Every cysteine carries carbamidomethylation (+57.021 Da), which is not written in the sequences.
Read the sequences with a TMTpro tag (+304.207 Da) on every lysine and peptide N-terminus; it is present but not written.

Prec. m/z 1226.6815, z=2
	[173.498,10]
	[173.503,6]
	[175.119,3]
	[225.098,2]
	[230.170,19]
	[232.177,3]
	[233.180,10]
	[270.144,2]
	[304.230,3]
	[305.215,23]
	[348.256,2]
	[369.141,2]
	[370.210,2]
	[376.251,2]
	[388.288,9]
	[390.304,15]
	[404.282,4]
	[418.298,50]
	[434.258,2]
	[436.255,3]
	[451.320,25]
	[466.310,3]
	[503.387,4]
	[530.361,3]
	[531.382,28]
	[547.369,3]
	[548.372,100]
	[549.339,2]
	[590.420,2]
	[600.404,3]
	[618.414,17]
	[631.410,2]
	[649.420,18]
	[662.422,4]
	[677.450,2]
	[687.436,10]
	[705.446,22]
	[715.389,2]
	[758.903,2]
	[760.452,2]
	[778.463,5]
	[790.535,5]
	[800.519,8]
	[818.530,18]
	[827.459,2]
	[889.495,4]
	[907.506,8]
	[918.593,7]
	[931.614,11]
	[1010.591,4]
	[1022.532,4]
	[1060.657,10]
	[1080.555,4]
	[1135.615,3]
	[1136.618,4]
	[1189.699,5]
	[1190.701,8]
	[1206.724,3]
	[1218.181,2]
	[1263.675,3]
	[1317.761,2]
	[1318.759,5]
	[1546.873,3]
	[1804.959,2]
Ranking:
  LLSSILEEQLDEETPK (0.99)
Modifications: only the fixed ones; Molecular formula: C96[13C]14H184N20[15N]4O37; Theoretical neutral mass: 2451.3605 Da; Error: -4.9 ppm; Source protein: Sacsin (Sacs, D4A1D3); Location: 3983-3998; Protein's organism: Rattus norvegicus; Observed mass: 2451.348 Da; Order taken from the database: none
Annotation: whole tag at 305.215, a1 at 390.304, b1 at 418.298, y1 at 451.320, a2 at 503.387, y2-18 at 530.361, b2 at 531.382, y2 at 548.372, a3 at 590.420, b3-18 at 600.404, b3 at 618.414, y3-18 at 631.410, y3 at 649.420, a4 at 677.450, b4-18 at 687.436, b4 at 705.446, y4-18 at 760.452, y4 at 778.463, a5 at 790.535, b5-18 at 800.519, b5 at 818.530, y5-18 at 889.495, y5 at 907.506, b6 at 931.614, y6 at 1022.532, b7 at 1060.657, y7 at 1135.615, y7 iso1 at 1136.618, b8 at 1189.699, precursor-17^2+ at 1218.181, y8 at 1263.675, b9 at 1317.761

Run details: Organism of origin: Rattus norvegicus. The sample: material: whole brain. The sample was digested using trypsin. The fragmentation method was HCD, and the measurements were made on Orbitrap Fusion.